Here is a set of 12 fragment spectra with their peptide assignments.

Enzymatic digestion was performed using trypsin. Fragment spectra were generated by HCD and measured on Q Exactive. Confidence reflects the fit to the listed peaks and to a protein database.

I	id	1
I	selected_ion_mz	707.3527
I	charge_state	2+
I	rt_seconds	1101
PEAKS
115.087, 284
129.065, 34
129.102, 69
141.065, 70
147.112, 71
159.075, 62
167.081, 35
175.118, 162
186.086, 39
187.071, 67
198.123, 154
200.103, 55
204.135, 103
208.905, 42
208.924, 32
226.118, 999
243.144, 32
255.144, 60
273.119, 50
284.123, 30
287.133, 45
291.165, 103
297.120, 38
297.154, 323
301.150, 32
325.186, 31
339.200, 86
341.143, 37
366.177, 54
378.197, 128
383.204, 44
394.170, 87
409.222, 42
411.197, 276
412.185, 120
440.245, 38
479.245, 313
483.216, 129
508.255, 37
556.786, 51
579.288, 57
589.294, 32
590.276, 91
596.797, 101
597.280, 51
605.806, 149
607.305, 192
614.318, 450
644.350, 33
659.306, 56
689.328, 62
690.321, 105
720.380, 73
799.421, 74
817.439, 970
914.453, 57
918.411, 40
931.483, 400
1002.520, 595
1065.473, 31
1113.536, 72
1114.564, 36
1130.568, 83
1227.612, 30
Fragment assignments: y1 +K at 147.112; y2 +G at 204.135; y3 +S at 291.165; y4 +S at 378.197; y5 +T at 479.245; y6 +Q at 607.305; y7 +L at 720.380; y8 +P at 817.439; y8(2+) at 409.222; y9 +N at 931.483; y10 +A at 1002.520; y11 +Q at 1130.568; y12 +P at 1227.612; y12(2+) at 614.318; b2 +AD at 187.071; b3 +P at 284.123; b4 +Q at 412.185; b5 +A at 483.216; y1-18 at 129.102; y6-18 at 589.294; y6-17 at 590.276; y8-18 at 799.421; y9-17 at 914.453; y11-17 at 1113.536; y11-18(2+) at 556.786; y12-17(2+) at 605.806; b4-18 at 394.170; a2 at 159.075; int(AN) at 186.086; int(PQ-28) at 198.123; int(QA) at 200.103; int(PQ) at 226.118; int(PQA) at 297.154; int(NPL) at 325.186; int(PLQ) at 339.200; int(DPQ) at 341.143; int(PQAN) at 411.197; int(PLQT) at 440.245
What it could be:
1. ADPQANPLQTSSGK 99%
Precursor mass error: +0.9 ppm | Bonds covered: 12 of 13

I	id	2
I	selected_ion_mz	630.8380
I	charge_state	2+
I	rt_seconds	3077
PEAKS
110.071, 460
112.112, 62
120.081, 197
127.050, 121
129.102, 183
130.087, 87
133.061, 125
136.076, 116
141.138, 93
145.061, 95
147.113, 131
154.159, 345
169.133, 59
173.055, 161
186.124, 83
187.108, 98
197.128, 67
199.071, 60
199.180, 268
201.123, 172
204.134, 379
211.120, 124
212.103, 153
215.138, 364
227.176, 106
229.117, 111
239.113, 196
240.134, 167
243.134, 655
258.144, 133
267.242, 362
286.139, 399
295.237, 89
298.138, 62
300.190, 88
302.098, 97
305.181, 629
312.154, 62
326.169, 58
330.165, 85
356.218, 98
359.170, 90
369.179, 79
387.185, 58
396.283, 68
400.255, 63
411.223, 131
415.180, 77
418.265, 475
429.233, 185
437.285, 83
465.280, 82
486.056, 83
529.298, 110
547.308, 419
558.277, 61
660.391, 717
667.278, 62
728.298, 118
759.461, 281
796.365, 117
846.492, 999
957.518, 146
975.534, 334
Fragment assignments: y1 +K at 147.113; y2 +G at 204.134; y3 +T at 305.181; y4 +L at 418.265; y5 +E at 547.308; y6 +L at 660.391; y7 +V at 759.461; y8 +S at 846.492; y9 +E at 975.534; b2 +GD at 173.055; b3 +L at 286.139; b4 +E at 415.180; y1-18 at 129.102; y1-17 at 130.087; y2-18 at 186.124; y2-17 at 187.108; y4-18 at 400.255; y5-18 at 529.298; y9-18 at 957.518; a2 at 145.061; a3 at 258.144; a4 at 387.185; int(LT-18) at 197.128; int(DL-28) at 201.123; int(LT) at 215.138; int(DL) at 229.117; int(LE) at 243.134; int(SVL) at 300.190; int(LES-18) at 312.154; int(LES) at 330.165; int(LEL) at 356.218; int(LESV) at 429.233
What it could be:
1. GDLESVLELTGK 99%
Precursor mass error: +0.4 ppm | Bonds covered: 10 of 11

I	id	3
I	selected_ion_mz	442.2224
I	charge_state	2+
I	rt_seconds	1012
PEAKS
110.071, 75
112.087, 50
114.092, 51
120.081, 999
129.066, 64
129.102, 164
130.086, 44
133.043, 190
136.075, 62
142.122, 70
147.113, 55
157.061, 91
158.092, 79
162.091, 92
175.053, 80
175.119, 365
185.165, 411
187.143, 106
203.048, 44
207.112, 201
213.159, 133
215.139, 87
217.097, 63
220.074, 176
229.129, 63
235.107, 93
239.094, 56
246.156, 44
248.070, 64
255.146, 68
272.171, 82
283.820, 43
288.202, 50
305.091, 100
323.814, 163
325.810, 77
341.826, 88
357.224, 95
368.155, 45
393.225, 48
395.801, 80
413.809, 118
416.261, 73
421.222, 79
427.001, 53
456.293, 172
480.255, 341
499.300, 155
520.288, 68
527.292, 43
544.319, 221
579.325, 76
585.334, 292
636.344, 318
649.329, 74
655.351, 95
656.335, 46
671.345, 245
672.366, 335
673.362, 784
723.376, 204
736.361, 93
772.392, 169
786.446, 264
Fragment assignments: y1 +R at 175.119; y3 +VM[+15.9949] at 421.222; y4 +V at 520.288; y5 +E at 649.329; y6 +S at 736.361; b2 +FS at 235.107; y1-17 at 158.092; y3-64 at 357.224; y4-64 at 456.293; y5-64 at 585.334; y6-64 at 672.366; b2-18 at 217.097; a2 at 207.112; immonium R-17 at 112.087; immonium F at 120.081
What it could be:
1. FSEVVM[+15.9949]R 99%
Precursor mass error: +3.7 ppm | Bonds covered: 5 of 6

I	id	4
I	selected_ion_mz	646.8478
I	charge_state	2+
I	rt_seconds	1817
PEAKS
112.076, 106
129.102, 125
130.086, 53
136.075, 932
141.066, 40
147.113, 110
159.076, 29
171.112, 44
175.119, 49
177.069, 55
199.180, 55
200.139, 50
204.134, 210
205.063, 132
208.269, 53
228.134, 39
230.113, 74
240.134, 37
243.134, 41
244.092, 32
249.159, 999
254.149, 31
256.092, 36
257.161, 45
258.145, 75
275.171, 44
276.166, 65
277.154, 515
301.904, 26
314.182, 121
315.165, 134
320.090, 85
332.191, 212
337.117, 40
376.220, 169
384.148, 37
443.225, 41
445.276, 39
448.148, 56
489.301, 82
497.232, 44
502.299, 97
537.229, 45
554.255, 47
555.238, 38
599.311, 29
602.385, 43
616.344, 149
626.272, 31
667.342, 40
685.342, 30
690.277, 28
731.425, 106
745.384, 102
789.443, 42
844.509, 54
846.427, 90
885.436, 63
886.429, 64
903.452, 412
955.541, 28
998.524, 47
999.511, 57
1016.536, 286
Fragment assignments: y1 +K at 147.113; y2 +G at 204.134; y3 +Q at 332.191; y4 +I at 445.276; y5 +G at 502.299; y6 +N at 616.344; y7 +E at 745.384; y8 +T at 846.427; y9 +G at 903.452; y10 +L at 1016.536; b2 +YL at 277.154; y1-18 at 129.102; y1-17 at 130.086; y3-18 at 314.182; y3-17 at 315.165; y6-17 at 599.311; y9-18 at 885.436; y9-17 at 886.429; y9-18(2+) at 443.225; y10-18 at 998.524; y10-17 at 999.511; a2 at 249.159; int(GT-18) at 141.066; int(GT) at 159.076; int(LG) at 171.112; int(EN) at 244.092; immonium Y at 136.075
What it could be:
1. YLLGTENGIQGK 99%
Precursor mass error: +3.0 ppm | Bonds covered: 10 of 11

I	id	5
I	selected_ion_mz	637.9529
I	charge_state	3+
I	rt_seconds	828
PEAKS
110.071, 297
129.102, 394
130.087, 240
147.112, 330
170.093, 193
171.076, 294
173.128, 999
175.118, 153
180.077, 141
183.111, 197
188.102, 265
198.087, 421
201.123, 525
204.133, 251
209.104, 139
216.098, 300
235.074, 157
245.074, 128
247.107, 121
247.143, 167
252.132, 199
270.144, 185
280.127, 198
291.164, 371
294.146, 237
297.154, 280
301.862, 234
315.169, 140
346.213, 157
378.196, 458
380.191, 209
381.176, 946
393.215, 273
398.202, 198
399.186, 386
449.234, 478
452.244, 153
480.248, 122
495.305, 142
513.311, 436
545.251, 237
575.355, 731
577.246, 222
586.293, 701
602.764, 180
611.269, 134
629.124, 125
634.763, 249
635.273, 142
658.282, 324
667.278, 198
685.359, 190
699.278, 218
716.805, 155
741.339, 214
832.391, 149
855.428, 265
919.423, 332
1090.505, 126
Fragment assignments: y1 +K at 147.112; y2 +G at 204.133; y3 +S at 291.164; y4 +S at 378.196; y5 +A at 449.234; y6 +H at 586.293; y7 +V at 685.359; y8 +M[+15.9949] at 832.391; y9 +S at 919.423; y11(2+) +SM[+15.9949] at 577.246; y12(2+) +D at 634.763; y13(2+) +E at 699.278; b2 +QS at 216.098; b3 +V at 315.169; y1-18 at 129.102; y1-17 at 130.087; y9-64 at 855.428; y11-64(2+) at 545.251; y12-64(2+) at 602.764; b2-18 at 198.087; b3-18 at 297.154; b4-18 at 398.202; b4-17 at 399.186; b7-18 at 741.339; a2 at 188.102; int(VT-28) at 173.128; int(VT-18) at 183.111; int(VT) at 201.123; int(HA) at 209.104; int(SM[+15.9949]) at 235.074; int(ED) at 245.074; immonium H at 110.071
What it could be:
1. QSVTVEDSM[+15.9949]SM[+15.9949]VHASSGK 99%
Precursor mass error: +1.0 ppm | Bonds covered: 14 of 17

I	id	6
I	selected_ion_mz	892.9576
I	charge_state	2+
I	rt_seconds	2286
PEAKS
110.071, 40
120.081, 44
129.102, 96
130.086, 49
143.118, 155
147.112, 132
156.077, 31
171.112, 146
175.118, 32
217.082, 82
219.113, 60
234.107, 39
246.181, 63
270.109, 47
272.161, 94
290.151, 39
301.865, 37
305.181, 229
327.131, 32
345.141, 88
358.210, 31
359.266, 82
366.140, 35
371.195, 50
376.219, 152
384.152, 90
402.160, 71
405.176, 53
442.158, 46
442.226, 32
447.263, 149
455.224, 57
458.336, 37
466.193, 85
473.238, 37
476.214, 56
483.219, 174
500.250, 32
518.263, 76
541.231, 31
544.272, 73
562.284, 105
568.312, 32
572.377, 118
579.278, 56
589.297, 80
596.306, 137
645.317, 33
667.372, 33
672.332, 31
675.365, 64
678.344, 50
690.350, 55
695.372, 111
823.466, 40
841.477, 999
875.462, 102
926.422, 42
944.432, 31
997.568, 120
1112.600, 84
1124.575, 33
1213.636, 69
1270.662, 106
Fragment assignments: y1 +K at 147.112; y2 +V at 246.181; y3 +L at 359.266; y4 +V at 458.336; y5 +N at 572.377; y8 +PGD at 841.477; y10 +GV at 997.568; y11 +D at 1112.600; y12 +T at 1213.636; y13 +G at 1270.662; b2 +GI at 171.112; b3 +T at 272.161; b10 at 944.432; y1-18 at 129.102; y1-17 at 130.086; y8-18 at 823.466; b10-18 at 926.422; a2 at 143.118; int(TD) at 217.082; int(PGD) at 270.109; int(TDQ-18) at 327.131; int(TDQ) at 345.141; int(PGDN) at 384.152; int(TDQG) at 402.160; int(PGDNV) at 483.219; int(PGDNVL) at 596.306
What it could be:
1. GITDQGTDGVPGDNVLVK 99%
Precursor mass error: +3.0 ppm | Bonds covered: 12 of 17

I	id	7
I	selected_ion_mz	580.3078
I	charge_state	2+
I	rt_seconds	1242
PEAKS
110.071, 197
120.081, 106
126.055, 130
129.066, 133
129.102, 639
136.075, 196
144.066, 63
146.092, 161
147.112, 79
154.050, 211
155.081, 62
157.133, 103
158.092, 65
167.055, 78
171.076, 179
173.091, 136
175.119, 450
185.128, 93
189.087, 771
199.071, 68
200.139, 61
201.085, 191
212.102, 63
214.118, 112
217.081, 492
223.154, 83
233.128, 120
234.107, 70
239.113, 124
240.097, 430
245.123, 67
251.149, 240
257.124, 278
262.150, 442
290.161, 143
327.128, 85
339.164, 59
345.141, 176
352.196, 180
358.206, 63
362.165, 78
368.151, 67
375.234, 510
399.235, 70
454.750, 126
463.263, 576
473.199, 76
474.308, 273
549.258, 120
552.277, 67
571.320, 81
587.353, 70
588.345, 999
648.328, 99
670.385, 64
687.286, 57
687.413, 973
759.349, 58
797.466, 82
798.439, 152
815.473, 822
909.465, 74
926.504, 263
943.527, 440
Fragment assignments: y1 +R at 175.119; y2 +S at 262.150; y3 +L at 375.234; y4 +V at 474.308; y5 +N at 588.345; y6 +V at 687.413; y7 +Q at 815.473; y8 +Q at 943.527; b2 +SE at 217.081; b3 +Q at 345.141; b4 +Q at 473.199; y1-17 at 158.092; y2-17 at 245.123; y3-17 at 358.206; y5-17 at 571.320; y6-17 at 670.385; y7-18 at 797.466; y7-17 at 798.439; y7-18(2+) at 399.235; y8-17 at 926.504; y8-18(2+) at 463.263; b2-18 at 199.071; b3-18 at 327.128; a2 at 189.087; int(VN) at 214.118; int(QQ) at 257.124
What it could be:
1. SEQQVNVLSR 99%
Precursor mass error: +1.5 ppm | Bonds covered: 8 of 9

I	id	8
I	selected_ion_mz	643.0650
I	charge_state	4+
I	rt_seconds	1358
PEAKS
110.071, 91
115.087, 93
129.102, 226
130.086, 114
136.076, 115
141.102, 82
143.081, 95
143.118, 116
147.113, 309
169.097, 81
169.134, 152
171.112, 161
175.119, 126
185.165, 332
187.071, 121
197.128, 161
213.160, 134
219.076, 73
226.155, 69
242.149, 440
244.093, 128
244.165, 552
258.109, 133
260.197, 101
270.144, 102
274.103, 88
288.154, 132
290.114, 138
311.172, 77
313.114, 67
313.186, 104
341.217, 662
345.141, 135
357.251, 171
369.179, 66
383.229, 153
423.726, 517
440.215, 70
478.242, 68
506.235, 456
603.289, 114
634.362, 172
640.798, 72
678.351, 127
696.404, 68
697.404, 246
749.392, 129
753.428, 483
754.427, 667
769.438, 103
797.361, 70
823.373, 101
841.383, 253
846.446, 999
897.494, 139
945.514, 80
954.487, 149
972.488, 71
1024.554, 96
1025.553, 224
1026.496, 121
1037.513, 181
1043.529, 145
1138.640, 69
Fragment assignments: y1 +K at 147.113; y2 +P at 244.165; y3 +P at 341.217; y3(2+) at 171.112; y6 +AEH at 678.351; y7 +A at 749.392; y8 +P at 846.446; y8(2+) at 423.726; y9 +V at 945.514; b2 +VL at 213.160; b8 at 841.383; b10 +PV at 1037.513; b12(2+) +NE at 640.798; y1-18 at 129.102; y1-17 at 130.086; y2-18 at 226.155; b8-18 at 823.373; a2 at 185.165; int(AA-28) at 115.087; int(PA-28) at 141.102; int(AA) at 143.081; int(PA) at 169.097; int(PV-28) at 169.134; int(AD) at 187.071; int(PV) at 197.128; int(NE) at 244.093; int(GEA) at 258.109; int(ESG) at 274.103; int(PVN) at 311.172; int(SGEA) at 345.141; int(PAAE) at 369.179; int(PVNE) at 440.215; int(PAAEH) at 506.235; int(PAAEHP) at 603.289; immonium H at 110.071
What it could be:
1. VLM[+15.9949]ADHGTPVNESGEAVPAAEHPPK 90%
Precursor mass error: +1.2 ppm | Bonds covered: 11 of 24

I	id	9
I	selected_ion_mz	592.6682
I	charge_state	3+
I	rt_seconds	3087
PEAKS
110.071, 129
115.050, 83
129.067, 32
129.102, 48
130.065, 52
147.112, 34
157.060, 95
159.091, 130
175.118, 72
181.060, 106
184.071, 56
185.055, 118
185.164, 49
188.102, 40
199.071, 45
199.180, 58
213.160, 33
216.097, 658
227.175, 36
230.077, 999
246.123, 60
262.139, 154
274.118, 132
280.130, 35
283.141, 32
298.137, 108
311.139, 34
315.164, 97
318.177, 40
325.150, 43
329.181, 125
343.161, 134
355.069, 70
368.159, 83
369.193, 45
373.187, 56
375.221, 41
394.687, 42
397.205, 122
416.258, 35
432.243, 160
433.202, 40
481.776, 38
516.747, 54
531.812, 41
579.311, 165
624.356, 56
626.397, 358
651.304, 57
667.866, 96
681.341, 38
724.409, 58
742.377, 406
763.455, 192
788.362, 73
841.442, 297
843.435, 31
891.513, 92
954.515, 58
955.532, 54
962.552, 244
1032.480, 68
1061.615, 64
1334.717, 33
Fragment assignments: y1 +R at 175.118; y3 +LQ at 416.258; y5 +PL at 626.397; y6 +H at 763.455; y7 +Q at 891.513; y8 +A at 962.552; y8(2+) at 481.776; y9 +V at 1061.615; y10(2+) +W at 624.356; y11 +S at 1334.717; y11(2+) at 667.866; y12(2+) +L at 724.409; b2 +SQ at 216.097; b3 +I at 329.181; b2-17 at 199.071; a2 at 188.102; int(SWV) at 373.187; immonium H at 110.071; immonium W at 159.091
What it could be:
1. SQILSWVAQHPLLQR 99%
Precursor mass error: -0.8 ppm | Bonds covered: 11 of 14

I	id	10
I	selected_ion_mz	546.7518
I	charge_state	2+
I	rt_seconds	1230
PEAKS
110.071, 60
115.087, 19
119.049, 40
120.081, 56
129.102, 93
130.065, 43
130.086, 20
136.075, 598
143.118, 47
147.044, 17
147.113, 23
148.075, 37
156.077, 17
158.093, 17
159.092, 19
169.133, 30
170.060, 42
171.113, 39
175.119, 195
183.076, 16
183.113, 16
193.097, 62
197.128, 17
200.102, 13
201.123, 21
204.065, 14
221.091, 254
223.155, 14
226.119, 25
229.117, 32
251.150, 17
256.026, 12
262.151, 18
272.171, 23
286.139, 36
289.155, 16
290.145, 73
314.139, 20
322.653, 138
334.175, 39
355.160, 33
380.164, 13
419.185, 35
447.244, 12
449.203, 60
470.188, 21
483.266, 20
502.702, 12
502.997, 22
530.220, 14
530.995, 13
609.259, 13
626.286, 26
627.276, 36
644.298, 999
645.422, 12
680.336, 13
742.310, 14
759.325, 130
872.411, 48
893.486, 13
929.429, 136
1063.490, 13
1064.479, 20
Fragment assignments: y1 +R at 175.119; y2 +D at 290.145; y3 +E at 419.185; y5 +PQ at 644.298; y5(2+) at 322.653; y6 +D at 759.325; y6(2+) at 380.164; y7 +L at 872.411; y8 +G at 929.429; b2 +YG at 221.091; b3 +L at 334.175; b4 +D at 449.203; y1-17 at 158.093; y4-17 at 530.220; y5-18 at 626.286; y5-17 at 627.276; y5-17(2+) at 314.139; a2 at 193.097; int(GL-28) at 143.118; int(GL) at 171.113; int(LD-28) at 201.123; int(PQ) at 226.119; int(LD) at 229.117; int(GLD) at 286.139; int(PQE) at 355.160; int(DPQE) at 470.188; immonium Y at 136.075
What it could be:
1. YGLDPQEDR 99%
Precursor mass error: +0.6 ppm | Bonds covered: 7 of 8

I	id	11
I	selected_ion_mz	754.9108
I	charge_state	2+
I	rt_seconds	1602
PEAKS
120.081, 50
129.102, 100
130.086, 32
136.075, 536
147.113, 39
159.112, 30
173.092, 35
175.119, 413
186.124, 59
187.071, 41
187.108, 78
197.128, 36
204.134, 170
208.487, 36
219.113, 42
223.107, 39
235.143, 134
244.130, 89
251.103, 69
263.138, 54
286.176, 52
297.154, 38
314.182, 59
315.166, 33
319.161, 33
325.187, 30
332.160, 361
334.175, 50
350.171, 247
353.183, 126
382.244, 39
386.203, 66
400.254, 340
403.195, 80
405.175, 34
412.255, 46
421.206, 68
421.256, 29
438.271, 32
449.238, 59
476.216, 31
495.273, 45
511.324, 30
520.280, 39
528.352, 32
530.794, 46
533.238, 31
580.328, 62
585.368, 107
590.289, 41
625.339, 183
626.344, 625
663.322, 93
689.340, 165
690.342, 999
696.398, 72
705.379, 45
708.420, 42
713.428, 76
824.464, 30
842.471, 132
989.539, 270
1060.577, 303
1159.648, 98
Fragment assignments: y1 +K at 147.113; y2 +G at 204.134; y4 +PV at 400.254; y5 +K at 528.352; y6 +G at 585.368; y7 +Q at 713.428; y8 +E at 842.471; y9 +F at 989.539; y9(2+) at 495.273; y10 +A at 1060.577; y10(2+) at 530.794; y11 +V at 1159.648; y11(2+) at 580.328; y13(2+) +SY at 705.379; b2 +VS at 187.108; b3 +Y at 350.171; b4 +V at 449.238; b5 +A at 520.280; y1-18 at 129.102; y1-17 at 130.086; y2-18 at 186.124; y3-17 at 286.176; y4-18 at 382.244; y5-17 at 511.324; y7-17 at 696.398; y8-18 at 824.464; b3-18 at 332.160; a2 at 159.112; int(PV) at 197.128; int(AF) at 219.113; int(SY-28) at 223.107; int(YV-28) at 235.143; int(SY) at 251.103; int(YV) at 263.138; int(QGK) at 314.182; int(YVA) at 334.175; int(FEQ) at 405.175; int(SYVA) at 421.206; int(AFEQ) at 476.216; immonium F at 120.081; immonium Y at 136.075
What it could be:
1. VSYVAFEQGKPVGK 99%
Precursor mass error: +2.4 ppm | Bonds covered: 12 of 13

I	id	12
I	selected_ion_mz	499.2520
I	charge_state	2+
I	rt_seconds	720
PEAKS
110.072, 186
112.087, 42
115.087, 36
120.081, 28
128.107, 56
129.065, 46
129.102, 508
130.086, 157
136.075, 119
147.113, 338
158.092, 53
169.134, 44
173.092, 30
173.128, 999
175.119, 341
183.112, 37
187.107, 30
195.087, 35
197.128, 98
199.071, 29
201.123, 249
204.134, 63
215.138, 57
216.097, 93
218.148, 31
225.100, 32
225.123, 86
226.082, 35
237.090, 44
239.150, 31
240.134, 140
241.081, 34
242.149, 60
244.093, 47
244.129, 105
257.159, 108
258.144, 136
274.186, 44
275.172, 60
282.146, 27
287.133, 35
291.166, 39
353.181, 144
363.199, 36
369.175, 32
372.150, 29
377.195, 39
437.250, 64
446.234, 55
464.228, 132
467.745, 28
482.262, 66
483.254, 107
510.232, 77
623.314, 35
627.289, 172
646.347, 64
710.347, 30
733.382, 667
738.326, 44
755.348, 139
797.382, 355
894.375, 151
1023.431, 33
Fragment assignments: y1 +R at 175.119; y3 +TS at 363.199; y4 +M[+15.9949] at 510.232; y5 +I at 623.314; y6 +S at 710.347; y7 +S at 797.382; b2 +TV at 201.123; y1-17 at 158.092; y4-64 at 446.234; y6-64 at 646.347; y7-64 at 733.382; b2-18 at 183.112; a2 at 173.128; immonium R-17 at 112.087
What it could be:
1. TVSSIM[+15.9949]TSR 99%
Precursor mass error: -1.6 ppm | Bonds covered: 6 of 8